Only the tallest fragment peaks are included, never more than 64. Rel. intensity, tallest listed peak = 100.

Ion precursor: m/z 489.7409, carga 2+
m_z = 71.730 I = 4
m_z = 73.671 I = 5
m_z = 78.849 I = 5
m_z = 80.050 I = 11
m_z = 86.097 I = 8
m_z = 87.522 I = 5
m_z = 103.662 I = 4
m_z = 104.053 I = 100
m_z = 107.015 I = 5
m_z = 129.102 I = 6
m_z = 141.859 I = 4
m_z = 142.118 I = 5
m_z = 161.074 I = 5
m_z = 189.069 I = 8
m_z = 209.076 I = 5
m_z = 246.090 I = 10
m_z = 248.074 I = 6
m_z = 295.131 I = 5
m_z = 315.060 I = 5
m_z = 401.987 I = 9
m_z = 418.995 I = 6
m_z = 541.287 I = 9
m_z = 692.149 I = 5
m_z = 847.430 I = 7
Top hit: MGGAMAAIEK (0.90)
Modifications: none
Formula: C40H71N11O13S2
Explained intensity: 59%
Cleavages seen: 3 of 9
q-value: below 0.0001
Interpreted peaks:
104.053  immonium M
246.090  b3
86.097  immonium L/I
189.069  b2
847.430  y9
129.102  y1-H2O
161.074  a2

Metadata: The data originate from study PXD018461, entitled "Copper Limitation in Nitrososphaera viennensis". The sample was taken from Nitrososphaera viennensis EN76. Sample conditions: strain: EN76; material: cells; treatment: copper limitation (TETA chelator); time: 13 days; extract: TRIzol protein extract. Digestion: trypsin. The instrument was Q Exactive Plus. Processing: isotope clusters collapsed and converted to charge 1; other peaks left as measured.